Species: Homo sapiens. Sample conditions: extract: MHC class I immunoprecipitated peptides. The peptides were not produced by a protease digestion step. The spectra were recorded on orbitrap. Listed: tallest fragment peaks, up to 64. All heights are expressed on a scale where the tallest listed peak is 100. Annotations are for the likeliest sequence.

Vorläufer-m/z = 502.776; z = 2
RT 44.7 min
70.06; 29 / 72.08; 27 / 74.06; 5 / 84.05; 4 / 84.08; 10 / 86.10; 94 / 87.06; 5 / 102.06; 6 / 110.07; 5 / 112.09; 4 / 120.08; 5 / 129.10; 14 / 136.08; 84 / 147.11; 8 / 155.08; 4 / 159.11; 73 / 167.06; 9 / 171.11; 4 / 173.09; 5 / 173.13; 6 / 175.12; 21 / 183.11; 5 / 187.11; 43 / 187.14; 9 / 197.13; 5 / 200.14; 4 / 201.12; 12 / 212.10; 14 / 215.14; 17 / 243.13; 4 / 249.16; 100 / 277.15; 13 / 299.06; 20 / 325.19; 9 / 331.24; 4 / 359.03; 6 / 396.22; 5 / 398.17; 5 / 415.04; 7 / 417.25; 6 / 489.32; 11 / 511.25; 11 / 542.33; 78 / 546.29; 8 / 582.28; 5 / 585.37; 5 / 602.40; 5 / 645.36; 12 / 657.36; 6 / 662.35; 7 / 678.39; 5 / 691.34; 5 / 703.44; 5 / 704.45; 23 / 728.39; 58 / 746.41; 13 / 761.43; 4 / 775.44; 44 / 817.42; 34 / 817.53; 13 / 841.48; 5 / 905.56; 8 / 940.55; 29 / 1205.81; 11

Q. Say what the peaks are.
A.
immonium P 70.06
immonium K-NH3 84.08
immonium L/I 86.10
immonium N 87.06
y1-H2O 129.10
immonium Y 136.08
y1 147.11
y2-H2O 200.14
y2-NH3 201.12
PN internal 212.10
a2 249.16
b2 277.15
PNI internal 325.19
y3 331.24
PNIA internal 396.22
ADPN internal 398.17
y5 542.33
y6 657.36
y7 728.39
y8 841.48

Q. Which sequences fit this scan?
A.
#1 YIADPNIAK (confidence 99%)

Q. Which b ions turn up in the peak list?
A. b2.

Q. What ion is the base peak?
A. m/z 249.16 is a2: the first 2 residues (YI), charge 1+, minus CO.